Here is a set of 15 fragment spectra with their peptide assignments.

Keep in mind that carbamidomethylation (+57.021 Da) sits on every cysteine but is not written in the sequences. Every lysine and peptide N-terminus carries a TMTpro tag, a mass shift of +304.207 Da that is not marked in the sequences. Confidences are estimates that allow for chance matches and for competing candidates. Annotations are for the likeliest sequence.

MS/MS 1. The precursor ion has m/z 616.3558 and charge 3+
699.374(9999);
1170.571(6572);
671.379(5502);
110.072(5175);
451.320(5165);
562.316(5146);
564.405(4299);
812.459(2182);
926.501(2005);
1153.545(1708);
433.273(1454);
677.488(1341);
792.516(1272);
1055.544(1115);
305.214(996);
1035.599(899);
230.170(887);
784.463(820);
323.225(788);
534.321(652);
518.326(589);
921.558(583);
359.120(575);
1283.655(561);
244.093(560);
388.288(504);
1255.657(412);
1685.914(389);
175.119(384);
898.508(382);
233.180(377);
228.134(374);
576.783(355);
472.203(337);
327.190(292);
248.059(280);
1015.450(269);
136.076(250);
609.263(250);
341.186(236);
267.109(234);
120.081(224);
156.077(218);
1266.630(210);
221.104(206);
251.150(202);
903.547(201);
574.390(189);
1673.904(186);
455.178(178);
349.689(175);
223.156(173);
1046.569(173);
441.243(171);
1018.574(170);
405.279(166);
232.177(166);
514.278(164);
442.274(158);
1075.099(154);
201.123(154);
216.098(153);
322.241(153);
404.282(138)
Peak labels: 451.320 (y1), 564.405 (y2), 677.488 (y3), 792.516 (y4), 921.558 (y5), 1035.599 (y6), 433.273 (b1), 562.316 (b2), 699.374 (b3), 812.459 (b4), 926.501 (b5), 1055.544 (b6), 1170.571 (b7), 1283.655 (b8), 903.547 (y5-H2O), 1018.574 (y6-NH3), 341.186 (b3-H2O++), 1153.545 (b7-NH3), 576.783 (b7-H2O++), 1266.630 (b8-NH3), 405.279 (a1), 534.321 (a2), 671.379 (a3), 784.463 (a4), 898.508 (a5), 1255.657 (a8), 216.098 (internal-NE-CO), 223.156 (internal-HL-CO), 228.134 (internal-LN), 244.093 (internal-NE), 251.150 (internal-HL), 267.109 (internal-EH), 359.120 (internal-NED), 472.203 (internal-LNED), 110.072 (Imm-H), 305.214 (tag ion)
Candidates: {"QEHLNEDIIK": "99%"}
Error: +0.5 ppm; Intensity explained: 89%; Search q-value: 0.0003

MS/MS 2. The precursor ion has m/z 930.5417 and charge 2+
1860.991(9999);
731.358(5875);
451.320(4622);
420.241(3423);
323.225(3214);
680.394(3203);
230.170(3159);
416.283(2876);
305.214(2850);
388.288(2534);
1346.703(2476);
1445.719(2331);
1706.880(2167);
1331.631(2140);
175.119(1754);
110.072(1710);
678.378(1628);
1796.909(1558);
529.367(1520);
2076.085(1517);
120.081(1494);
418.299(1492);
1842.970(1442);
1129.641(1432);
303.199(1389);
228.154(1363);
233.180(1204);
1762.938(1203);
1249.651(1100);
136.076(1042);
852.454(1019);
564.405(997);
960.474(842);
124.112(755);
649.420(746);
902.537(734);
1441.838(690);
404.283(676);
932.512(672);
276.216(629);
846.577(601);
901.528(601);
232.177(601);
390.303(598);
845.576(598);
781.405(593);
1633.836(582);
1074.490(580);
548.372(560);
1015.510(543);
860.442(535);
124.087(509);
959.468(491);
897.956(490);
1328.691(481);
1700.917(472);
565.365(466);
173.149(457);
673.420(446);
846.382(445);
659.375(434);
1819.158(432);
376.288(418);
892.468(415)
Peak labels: 451.320 (y1), 564.405 (y2), 845.576 (y5), 420.241 (b1), 781.405 (b4), 1015.510 (b6), 120.081 (Imm-F), 136.076 (Imm-Y), 305.214 (tag ion), 846.577 (y5 iso1)
Candidates: {"DPTYFSPAIIK": "90%"}
Error: -0.1 ppm; Intensity explained: 18%; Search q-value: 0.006

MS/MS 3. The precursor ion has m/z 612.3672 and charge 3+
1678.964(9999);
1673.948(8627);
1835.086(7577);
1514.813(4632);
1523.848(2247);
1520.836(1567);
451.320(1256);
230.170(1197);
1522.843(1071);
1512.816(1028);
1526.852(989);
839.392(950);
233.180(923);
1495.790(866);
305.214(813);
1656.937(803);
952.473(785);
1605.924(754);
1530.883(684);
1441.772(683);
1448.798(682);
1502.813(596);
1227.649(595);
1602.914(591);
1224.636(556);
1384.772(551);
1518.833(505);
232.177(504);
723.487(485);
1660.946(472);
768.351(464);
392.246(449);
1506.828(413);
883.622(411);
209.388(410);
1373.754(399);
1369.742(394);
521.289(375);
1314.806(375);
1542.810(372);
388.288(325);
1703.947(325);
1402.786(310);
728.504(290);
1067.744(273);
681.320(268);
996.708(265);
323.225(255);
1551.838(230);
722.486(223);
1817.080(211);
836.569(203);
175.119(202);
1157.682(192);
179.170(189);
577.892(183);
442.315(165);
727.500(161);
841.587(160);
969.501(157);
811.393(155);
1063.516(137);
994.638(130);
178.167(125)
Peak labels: 451.320 (y1), 883.622 (y2), 442.315 (y2++), 996.708 (y3), 1067.744 (y4), 577.892 (y5++), 1314.806 (y6), 392.246 (b1), 521.289 (b2), 681.320 (b3), 768.351 (b4), 839.392 (b5), 952.473 (b6), 1384.772 (b7), 811.393 (a5), 1835.086 (precursor), 305.214 (tag ion)
Candidates: {"SECSAIKK": "90%"}
Error: -0.3 ppm; Intensity explained: 25%; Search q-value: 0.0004

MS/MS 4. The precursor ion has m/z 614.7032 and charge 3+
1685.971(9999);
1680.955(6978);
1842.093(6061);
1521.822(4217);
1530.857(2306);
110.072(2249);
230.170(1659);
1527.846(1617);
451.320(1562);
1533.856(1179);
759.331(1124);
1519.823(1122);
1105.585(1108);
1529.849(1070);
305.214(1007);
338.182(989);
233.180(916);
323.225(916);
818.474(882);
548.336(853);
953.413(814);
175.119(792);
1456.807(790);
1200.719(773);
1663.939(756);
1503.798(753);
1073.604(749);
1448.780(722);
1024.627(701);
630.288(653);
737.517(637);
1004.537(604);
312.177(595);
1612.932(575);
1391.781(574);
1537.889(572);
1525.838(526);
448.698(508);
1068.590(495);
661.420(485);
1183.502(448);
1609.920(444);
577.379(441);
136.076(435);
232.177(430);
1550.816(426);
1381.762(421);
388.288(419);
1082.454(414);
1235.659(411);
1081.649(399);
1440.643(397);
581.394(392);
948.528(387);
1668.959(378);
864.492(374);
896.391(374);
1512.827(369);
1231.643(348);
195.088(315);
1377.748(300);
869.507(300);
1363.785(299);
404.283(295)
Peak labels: 451.320 (y1), 818.474 (y4), 1004.537 (y6), 1105.585 (y7), 737.517 (b1), 1024.627 (b4), 1081.649 (b5), 1391.781 (b7), 1363.785 (a7), 1842.093 (precursor), 136.076 (Imm-Y), 305.214 (tag ion)
Candidates: {"KTGEGFYK": "90%"}
Error: +0.5 ppm; Intensity explained: 20%; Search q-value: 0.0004

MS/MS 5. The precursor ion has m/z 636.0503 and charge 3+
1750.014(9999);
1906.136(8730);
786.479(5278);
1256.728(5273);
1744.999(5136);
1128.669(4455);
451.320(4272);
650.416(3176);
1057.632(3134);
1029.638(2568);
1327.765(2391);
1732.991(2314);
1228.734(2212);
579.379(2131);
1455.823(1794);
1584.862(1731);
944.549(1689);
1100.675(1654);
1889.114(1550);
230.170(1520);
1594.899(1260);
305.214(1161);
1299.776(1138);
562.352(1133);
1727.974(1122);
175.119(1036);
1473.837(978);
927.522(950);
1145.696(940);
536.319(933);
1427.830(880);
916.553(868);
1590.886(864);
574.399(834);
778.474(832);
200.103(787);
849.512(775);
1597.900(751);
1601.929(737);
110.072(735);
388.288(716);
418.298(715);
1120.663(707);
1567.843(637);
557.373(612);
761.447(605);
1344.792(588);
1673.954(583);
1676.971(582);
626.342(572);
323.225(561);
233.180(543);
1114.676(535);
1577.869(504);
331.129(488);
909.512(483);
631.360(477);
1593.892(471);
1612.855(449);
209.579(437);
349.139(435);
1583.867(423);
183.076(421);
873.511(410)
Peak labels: 451.320 (y1), 579.379 (y2), 650.416 (y3), 778.474 (y4), 849.512 (y5), 1120.663 (y8), 418.298 (b1), 574.399 (b2), 786.479 (b4), 873.511 (b5), 944.549 (b6), 1057.632 (b7), 1128.669 (b8), 1256.728 (b9), 1327.765 (b10), 1455.823 (b11), 562.352 (y2-NH3), 761.447 (y4-NH3), 557.373 (b2-NH3), 927.522 (b6-NH3), 916.553 (a6), 1029.638 (a7), 1100.675 (a8), 1228.734 (a9), 1299.776 (a10), 1427.830 (a11), 1906.136 (precursor), 200.103 (internal-AQ), 305.214 (tag ion)
Candidates: {"LRPDSALAQAQK": "99%"}
Error: -0.1 ppm; Intensity explained: 60%; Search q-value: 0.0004

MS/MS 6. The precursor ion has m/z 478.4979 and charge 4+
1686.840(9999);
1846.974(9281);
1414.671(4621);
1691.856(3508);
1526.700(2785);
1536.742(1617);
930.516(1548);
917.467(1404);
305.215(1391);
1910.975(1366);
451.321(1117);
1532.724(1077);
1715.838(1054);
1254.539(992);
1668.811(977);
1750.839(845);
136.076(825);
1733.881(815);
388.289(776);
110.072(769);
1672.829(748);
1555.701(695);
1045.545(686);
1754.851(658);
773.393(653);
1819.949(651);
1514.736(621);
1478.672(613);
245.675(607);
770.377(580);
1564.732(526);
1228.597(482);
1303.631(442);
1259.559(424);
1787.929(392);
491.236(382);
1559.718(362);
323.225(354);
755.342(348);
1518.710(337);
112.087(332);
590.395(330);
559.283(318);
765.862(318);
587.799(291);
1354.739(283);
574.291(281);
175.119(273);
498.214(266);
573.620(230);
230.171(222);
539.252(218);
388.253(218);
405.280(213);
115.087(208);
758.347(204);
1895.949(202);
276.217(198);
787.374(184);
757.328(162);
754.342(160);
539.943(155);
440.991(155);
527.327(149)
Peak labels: 451.321 (y1), 930.516 (y4), 1045.545 (y5), 587.799 (y6++), 1303.631 (y7), 491.236 (b5++), 590.395 (y2-NH3), 917.467 (b5-CH4SO), 1910.975 (precursor), 112.087 (Imm-R-NH3), 136.076 (Imm-Y), 305.215 (tag ion)
Candidates: {"M(ox)REEDCYRK": "90%"}
Error: -0.6 ppm; Intensity explained: 16%; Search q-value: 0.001

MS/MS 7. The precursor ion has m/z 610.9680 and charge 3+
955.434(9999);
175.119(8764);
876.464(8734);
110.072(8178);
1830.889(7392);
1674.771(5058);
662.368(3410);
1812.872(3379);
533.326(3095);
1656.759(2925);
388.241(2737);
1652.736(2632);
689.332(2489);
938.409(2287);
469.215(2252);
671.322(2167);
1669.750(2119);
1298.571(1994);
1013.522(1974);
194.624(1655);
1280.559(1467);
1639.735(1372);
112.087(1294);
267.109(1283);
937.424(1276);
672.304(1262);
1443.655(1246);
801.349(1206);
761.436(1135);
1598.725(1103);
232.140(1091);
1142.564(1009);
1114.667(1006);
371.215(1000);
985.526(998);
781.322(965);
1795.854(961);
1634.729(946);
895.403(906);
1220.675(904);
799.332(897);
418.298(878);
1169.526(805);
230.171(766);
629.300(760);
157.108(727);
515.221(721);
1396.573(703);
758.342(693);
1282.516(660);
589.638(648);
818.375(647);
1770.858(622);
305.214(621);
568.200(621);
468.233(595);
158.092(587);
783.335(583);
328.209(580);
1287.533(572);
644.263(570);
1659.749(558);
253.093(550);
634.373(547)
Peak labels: 175.119 (y1), 388.241 (y3), 194.624 (y3++), 689.332 (y6), 818.375 (y7), 955.434 (y8), 1169.526 (y10), 1298.571 (y11), 418.298 (b1), 533.326 (b2), 662.368 (b3), 761.436 (b4), 876.464 (b5), 1013.522 (b6), 1142.564 (b7), 1443.655 (b10), 157.108 (y1-H2O), 158.092 (y1-NH3), 371.215 (y3-NH3), 671.322 (y6-H2O), 672.304 (y6-NH3), 801.349 (y7-NH3), 937.424 (y8-H2O), 938.409 (y8-NH3), 469.215 (y8-H2O++), 1280.559 (y11-H2O), 1396.573 (y12-NH3), 634.373 (a3), 985.526 (a6), 1830.889 (precursor), 253.093 (internal-DH), 267.109 (internal-HE), 110.072 (Imm-H), 112.087 (Imm-R-NH3), 305.214 (tag ion)
Candidates: {"LDEVDHEGEDGRR": "99%"}
Error: -0.4 ppm; Intensity explained: 71%; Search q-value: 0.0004

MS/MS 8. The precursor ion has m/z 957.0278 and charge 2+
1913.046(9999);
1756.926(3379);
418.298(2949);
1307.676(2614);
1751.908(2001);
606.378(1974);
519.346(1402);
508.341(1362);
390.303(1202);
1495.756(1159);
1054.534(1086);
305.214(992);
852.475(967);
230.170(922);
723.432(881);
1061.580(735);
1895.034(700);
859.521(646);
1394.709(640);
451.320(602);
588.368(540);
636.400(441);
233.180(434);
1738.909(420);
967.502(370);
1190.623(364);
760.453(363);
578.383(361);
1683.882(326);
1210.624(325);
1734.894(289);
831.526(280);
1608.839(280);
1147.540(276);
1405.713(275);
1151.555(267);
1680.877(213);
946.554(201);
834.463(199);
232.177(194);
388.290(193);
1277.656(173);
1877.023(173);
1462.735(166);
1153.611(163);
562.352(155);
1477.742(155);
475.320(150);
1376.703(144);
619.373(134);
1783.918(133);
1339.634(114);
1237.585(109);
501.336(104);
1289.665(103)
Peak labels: 451.320 (y1), 508.341 (y2), 636.400 (y3), 723.432 (y4), 852.475 (y5), 967.502 (y6), 1054.534 (y7), 1153.611 (y8), 1210.624 (y9), 1307.676 (y10), 1394.709 (y11), 1495.756 (y12), 418.298 (b1), 519.346 (b2), 606.378 (b3), 760.453 (b5), 859.521 (b6), 946.554 (b7), 1061.580 (b8), 1190.623 (b9), 1277.656 (b10), 1405.713 (b11), 1462.735 (b12), 619.373 (y3-NH3), 834.463 (y5-H2O), 1289.665 (y10-H2O), 1376.703 (y11-H2O), 1477.742 (y12-H2O), 501.336 (b2-H2O), 588.368 (b3-H2O), 390.303 (a1), 578.383 (a3), 831.526 (a6), 1913.046 (precursor), 305.214 (tag ion)
Candidates: {"ITSPGVSDESQGK": "99%"}
Error: +0.6 ppm; Intensity explained: 76%; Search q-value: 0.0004

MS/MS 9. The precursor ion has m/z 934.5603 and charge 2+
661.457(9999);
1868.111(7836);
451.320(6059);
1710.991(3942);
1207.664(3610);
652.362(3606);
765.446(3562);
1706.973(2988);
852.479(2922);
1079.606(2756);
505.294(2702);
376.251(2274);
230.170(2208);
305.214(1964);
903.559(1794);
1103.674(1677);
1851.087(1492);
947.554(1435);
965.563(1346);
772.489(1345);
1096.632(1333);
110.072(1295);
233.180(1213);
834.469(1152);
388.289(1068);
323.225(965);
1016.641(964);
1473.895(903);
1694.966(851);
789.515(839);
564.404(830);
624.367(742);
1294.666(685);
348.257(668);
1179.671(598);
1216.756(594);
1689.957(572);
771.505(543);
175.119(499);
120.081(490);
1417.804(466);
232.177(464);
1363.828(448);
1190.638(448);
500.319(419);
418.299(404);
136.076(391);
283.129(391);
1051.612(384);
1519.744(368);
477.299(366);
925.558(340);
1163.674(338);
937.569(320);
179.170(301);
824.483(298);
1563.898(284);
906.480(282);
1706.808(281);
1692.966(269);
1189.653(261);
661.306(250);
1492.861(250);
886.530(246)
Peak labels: 451.320 (y1), 564.404 (y2), 661.457 (y3), 789.515 (y4), 903.559 (y5), 1016.641 (y6), 1103.674 (y7), 1216.756 (y8), 1363.828 (y9), 1492.861 (y10), 376.251 (b1), 505.294 (b2), 652.362 (b3), 765.446 (b4), 852.479 (b5), 965.563 (b6), 1079.606 (b7), 1207.664 (b8), 1417.804 (b10), 771.505 (y4-H2O), 772.489 (y4-NH3), 886.530 (y5-NH3), 834.469 (b5-H2O), 947.554 (b6-H2O), 1189.653 (b8-H2O), 1190.638 (b8-NH3), 348.257 (a1), 477.299 (a2), 624.367 (a3), 824.483 (a5), 937.569 (a6), 1051.612 (a7), 1179.671 (a8), 925.558 (precursor-H2O++), 1868.111 (precursor), 120.081 (Imm-F), 305.214 (tag ion)
Candidates: {"AEFLSLNQPLK": "99%"}
Error: -0.2 ppm; Intensity explained: 73%; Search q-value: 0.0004

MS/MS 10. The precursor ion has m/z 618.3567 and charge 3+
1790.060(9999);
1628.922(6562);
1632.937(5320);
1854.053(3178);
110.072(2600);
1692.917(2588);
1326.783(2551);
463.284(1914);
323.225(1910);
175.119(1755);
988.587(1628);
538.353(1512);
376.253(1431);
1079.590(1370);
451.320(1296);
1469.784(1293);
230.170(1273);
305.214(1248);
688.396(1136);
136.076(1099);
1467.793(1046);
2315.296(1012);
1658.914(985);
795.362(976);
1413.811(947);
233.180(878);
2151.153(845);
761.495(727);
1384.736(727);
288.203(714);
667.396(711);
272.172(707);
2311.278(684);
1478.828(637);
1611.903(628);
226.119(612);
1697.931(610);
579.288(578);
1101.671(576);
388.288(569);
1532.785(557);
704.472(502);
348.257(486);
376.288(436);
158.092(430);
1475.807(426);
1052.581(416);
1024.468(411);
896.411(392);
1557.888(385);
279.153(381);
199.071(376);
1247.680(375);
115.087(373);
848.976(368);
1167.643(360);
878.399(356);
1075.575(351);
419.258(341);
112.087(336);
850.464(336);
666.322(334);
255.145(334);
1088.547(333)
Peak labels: 175.119 (y1), 272.172 (y2), 704.472 (y3), 1052.581 (y7), 376.253 (b1), 463.284 (b2), 688.396 (b4), 158.092 (y1-NH3), 255.145 (y2-NH3), 988.587 (y7-CH4SO), 1101.671 (y8-CH4SO), 1326.783 (y10-CH4SO), 1413.811 (y11-CH4SO), 348.257 (a1), 112.087 (Imm-R-NH3), 305.214 (tag ion)
Candidates: {"ASPQIGGSM(ox)KPR": "90%"}
Error: -0.2 ppm; Intensity explained: 22%; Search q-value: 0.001

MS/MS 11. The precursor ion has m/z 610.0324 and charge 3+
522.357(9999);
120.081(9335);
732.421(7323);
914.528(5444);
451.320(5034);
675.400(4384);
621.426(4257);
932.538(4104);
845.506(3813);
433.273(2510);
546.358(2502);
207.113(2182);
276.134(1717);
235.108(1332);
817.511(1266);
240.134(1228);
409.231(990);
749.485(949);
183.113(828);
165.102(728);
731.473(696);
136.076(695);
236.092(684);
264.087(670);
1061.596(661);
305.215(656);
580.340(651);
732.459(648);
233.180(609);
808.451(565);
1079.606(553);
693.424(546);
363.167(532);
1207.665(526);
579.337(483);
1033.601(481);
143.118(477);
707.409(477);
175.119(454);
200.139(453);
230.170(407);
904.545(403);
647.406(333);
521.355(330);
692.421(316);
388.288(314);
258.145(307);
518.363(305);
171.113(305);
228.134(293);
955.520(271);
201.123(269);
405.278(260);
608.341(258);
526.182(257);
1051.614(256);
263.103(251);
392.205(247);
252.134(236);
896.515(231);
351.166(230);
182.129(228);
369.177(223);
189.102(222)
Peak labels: 451.320 (y1), 522.357 (y2), 621.426 (y3), 749.485 (y4), 433.273 (b1), 546.358 (b2), 675.400 (b3), 732.421 (b4), 845.506 (b5), 932.538 (b6), 1079.606 (b7), 1207.665 (b8), 731.473 (y4-H2O), 732.459 (y4-NH3), 914.528 (b6-H2O), 1061.596 (b7-H2O), 405.278 (a1), 518.363 (a2), 647.406 (a3), 817.511 (a5), 904.545 (a6), 1051.614 (a7), 143.118 (internal-GL-CO), 171.113 (internal-GL), 183.113 (internal-LS-H2O), 200.139 (internal-QV-CO), 201.123 (internal-LS), 207.113 (internal-SF-CO), 228.134 (internal-QV), 235.108 (internal-SF), 240.134 (internal-GLS-H2O), 258.145 (internal-GLS), 276.134 (internal-FQ), 363.167 (internal-SFQ), 120.081 (Imm-F), 305.215 (tag ion)
Candidates: {"QLEGLSFQVAK": "99%"}
Error: +0.1 ppm; Intensity explained: 86%; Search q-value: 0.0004

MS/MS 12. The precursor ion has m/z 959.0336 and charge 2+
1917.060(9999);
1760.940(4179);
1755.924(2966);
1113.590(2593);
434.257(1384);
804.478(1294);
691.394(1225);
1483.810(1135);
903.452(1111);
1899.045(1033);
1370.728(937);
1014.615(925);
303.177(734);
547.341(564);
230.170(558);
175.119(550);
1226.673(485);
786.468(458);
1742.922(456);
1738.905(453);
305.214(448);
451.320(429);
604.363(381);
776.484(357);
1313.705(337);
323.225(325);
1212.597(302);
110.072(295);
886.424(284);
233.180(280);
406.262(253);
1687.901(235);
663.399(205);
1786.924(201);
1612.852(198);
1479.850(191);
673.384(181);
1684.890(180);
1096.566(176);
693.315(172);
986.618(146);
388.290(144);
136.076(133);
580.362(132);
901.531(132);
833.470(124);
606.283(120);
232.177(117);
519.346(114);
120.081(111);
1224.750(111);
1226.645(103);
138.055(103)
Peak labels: 175.119 (y1), 303.177 (y2), 606.283 (y5), 693.315 (y6), 903.452 (y8), 1113.590 (y10), 1226.673 (y11), 1313.705 (y12), 1370.728 (y13), 1483.810 (y14), 434.257 (b1), 547.341 (b2), 604.363 (b3), 691.394 (b4), 804.478 (b5), 901.531 (b6), 1014.615 (b7), 1224.750 (b9), 886.424 (y8-NH3), 1096.566 (y10-NH3), 673.384 (b4-H2O), 786.468 (b5-H2O), 406.262 (a1), 519.346 (a2), 663.399 (a4), 776.484 (a5), 986.618 (a7), 1917.060 (precursor), 305.214 (tag ion)
Candidates: {"ELGSLPLPLSSSEQR": "99%"}
Error: -0.7 ppm; Intensity explained: 67%; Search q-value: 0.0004

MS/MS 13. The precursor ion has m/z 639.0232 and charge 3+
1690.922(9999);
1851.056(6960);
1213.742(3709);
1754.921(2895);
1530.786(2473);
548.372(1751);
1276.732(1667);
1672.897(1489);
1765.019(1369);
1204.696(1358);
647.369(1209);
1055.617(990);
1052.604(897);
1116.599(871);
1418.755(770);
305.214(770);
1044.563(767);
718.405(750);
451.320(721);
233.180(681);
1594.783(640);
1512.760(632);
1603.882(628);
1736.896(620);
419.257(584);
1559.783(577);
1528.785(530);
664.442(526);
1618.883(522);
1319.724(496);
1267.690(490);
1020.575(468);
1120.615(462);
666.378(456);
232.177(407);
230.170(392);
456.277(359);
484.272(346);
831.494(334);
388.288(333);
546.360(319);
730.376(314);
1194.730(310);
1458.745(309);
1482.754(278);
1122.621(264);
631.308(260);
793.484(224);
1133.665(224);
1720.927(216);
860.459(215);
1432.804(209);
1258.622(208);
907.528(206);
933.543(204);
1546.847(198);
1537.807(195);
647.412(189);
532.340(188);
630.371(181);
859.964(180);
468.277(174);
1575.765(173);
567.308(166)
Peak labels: 451.320 (y1), 664.442 (y3), 793.484 (y4), 419.257 (b1), 532.340 (b2), 647.369 (b3), 718.405 (b4), 831.494 (b5), 647.412 (y3-NH3), 933.543 (y6-CH4SO), 1020.575 (y7-CH4SO), 1133.665 (y8-CH4SO), 1204.696 (y9-CH4SO), 1319.724 (y10-CH4SO), 1432.804 (y11-CH4SO), 305.214 (tag ion)
Candidates: {"NIDALSGM(ox)EGRK": "90%"}
Error: -0.6 ppm; Intensity explained: 15%; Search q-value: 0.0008

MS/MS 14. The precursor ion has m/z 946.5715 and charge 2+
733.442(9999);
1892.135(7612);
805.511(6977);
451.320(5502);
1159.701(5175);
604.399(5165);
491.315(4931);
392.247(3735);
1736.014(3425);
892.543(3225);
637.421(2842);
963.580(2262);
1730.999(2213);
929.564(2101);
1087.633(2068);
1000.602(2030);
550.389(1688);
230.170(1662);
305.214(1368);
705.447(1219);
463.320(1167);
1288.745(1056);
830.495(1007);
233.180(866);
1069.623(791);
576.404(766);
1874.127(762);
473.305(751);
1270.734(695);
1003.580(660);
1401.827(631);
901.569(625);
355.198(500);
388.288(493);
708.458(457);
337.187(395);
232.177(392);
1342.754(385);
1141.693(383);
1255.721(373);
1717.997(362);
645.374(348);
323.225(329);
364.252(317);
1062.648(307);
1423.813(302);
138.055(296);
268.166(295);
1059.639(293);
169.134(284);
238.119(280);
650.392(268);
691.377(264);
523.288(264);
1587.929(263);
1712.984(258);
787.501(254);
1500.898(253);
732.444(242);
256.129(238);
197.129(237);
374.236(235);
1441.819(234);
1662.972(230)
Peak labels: 451.320 (y1), 550.389 (y2), 637.421 (y3), 708.458 (y4), 805.511 (y5), 892.543 (y6), 963.580 (y7), 1062.648 (y8), 1159.701 (y9), 1288.745 (y10), 1401.827 (y11), 1500.898 (y12), 392.247 (b1), 491.315 (b2), 604.399 (b3), 733.442 (b4), 830.495 (b5), 929.564 (b6), 1000.602 (b7), 1087.633 (b8), 1255.721 (b10), 1342.754 (b11), 1441.819 (b12), 787.501 (y5-H2O), 1141.693 (y9-H2O), 1270.734 (y10-H2O), 473.305 (b2-H2O), 1069.623 (b8-H2O), 1423.813 (b12-H2O), 364.252 (a1), 463.320 (a2), 576.404 (a3), 705.447 (a4), 901.569 (a6), 1059.639 (a8), 1892.135 (precursor), 169.134 (internal-PV-CO), 197.129 (internal-PV), 238.119 (internal-ASP-H2O), 256.129 (internal-ASP), 268.166 (internal-PVA), 355.198 (internal-PVAS), 523.288 (internal-PVASPA), 305.214 (tag ion)
Candidates: {"SVIEPVASPASVK": "99%"}
Error: +0.5 ppm; Intensity explained: 85%; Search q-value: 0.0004

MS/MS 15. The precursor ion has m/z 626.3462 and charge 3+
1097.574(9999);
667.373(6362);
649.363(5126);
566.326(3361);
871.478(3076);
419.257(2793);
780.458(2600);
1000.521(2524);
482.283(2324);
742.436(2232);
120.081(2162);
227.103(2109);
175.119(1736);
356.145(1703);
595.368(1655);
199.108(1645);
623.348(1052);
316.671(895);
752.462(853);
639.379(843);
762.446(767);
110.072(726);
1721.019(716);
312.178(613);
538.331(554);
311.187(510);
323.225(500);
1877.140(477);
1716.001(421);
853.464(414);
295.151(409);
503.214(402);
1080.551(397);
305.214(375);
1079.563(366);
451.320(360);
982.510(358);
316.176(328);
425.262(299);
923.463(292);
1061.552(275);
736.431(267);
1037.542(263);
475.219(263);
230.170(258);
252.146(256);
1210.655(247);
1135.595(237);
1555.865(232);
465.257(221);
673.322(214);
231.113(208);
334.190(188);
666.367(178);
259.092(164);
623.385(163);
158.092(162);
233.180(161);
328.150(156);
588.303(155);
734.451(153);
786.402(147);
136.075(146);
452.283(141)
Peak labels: 175.119 (y1), 312.178 (y2), 425.262 (y3), 482.283 (y4), 595.368 (y5), 742.436 (y6), 871.478 (y7), 1000.521 (y8), 1097.574 (y9), 1210.655 (y10), 419.257 (b1), 566.326 (b2), 667.373 (b3), 780.458 (b4), 1135.595 (b7), 158.092 (y1-NH3), 295.151 (y2-NH3), 465.257 (y4-NH3), 853.464 (y7-H2O), 982.510 (y8-H2O), 1079.563 (y9-H2O), 1080.551 (y9-NH3), 649.363 (b3-H2O), 762.446 (b4-H2O), 538.331 (a2), 639.379 (a3), 752.462 (a4), 199.108 (internal-PE-CO), 227.103 (internal-PE), 259.092 (internal-EE), 356.145 (internal-PEE), 503.214 (internal-PEEF), 673.322 (internal-PEEFLG), 110.072 (Imm-H), 120.081 (Imm-F), 305.214 (tag ion)
Candidates: {"NFTIPEEFLGIHR": "99%"}
Error: -0.0 ppm; Intensity explained: 87%; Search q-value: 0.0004

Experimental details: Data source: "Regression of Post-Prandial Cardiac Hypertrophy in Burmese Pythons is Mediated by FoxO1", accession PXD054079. Taxonomy: Python bivittatus. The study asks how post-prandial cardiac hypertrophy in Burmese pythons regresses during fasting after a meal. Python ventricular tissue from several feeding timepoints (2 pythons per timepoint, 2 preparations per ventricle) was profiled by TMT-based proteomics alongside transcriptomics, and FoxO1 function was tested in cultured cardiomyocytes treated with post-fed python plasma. Protease for the digest: trypsin. Instrument used: Q Exactive HF-X. Processing: isotope clusters collapsed and converted to charge 1; other peaks left as measured.